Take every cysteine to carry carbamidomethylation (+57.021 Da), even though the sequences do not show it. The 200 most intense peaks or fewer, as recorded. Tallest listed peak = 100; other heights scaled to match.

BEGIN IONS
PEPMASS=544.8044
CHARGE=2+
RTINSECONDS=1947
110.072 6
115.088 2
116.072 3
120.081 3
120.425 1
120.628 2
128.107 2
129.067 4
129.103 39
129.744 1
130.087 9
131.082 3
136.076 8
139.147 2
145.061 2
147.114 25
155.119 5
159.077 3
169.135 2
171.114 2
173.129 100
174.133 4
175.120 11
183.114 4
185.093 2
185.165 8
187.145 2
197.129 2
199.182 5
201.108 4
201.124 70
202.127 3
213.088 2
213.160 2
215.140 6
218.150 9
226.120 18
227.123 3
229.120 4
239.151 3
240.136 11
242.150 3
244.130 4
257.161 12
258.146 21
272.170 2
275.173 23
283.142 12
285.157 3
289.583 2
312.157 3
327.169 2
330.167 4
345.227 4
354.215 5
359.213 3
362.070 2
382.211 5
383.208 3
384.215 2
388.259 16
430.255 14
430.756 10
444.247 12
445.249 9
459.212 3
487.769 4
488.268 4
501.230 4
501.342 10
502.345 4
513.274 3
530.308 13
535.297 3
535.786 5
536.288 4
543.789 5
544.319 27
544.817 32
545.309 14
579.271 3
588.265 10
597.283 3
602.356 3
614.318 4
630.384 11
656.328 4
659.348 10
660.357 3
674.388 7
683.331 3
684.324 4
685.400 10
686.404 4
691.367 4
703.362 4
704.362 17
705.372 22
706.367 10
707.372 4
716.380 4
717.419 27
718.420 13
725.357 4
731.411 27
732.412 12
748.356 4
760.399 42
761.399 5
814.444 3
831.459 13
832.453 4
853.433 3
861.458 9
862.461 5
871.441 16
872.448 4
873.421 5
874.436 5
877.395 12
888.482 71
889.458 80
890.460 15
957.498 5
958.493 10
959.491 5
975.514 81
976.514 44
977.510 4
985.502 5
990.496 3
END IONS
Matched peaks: 147.114 (y1 +K), 275.173 (y2 +Q), 388.259 (y3 +I), 501.342 (y4 +L), 630.384 (y5 +E), 717.419 (y6 +S), 359.213 (y6 2+), 831.459 (y7 +N), 888.482 (y8 +G), 975.514 (y9 +S), 201.124 (b2 +LS), 258.146 (b3 +G), 588.265 (b6 +NSE), 129.103 (y1-H2O), 130.087 (y1-NH3), 257.161 (y2-H2O), 957.498 (y9-H2O), 958.493 (y9-NH3), 183.114 (b2-H2O), 240.136 (b3-H2O), 684.324 (b7-NH3), 173.129 (a2), 145.061 (int(SG)), 242.150 (int(IQ)), 312.157 (int(SEL-H2O)), 330.167 (int(SEL)), 174.133 (a2 iso1), 202.127 (b2 iso1), 502.345 (y4 iso1), 718.420 (y6 iso1), 959.491 (y9-NH3 iso1), 976.514 (y9 iso1), 977.510 (y9 iso2)
Top hit: LSGNSELIQK (confidence 0.99)
PTMs: none
Formula: C46H81N13O17
Calculated monoisotopic mass: 1087.5873 Da
Precursor mass error: +6.3 ppm
Protein's organism: Homo sapiens
Residues the ladder does not order: none
Another precursor seems to contribute: PQGVPYPEAK [z=2] - 218.150 (y2), 226.120 (b2), 283.142 (b3), 382.211 (b4), 444.247 (y4), 704.362 (y6)

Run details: The material is from Homo sapiens. Fragmentation | HCD.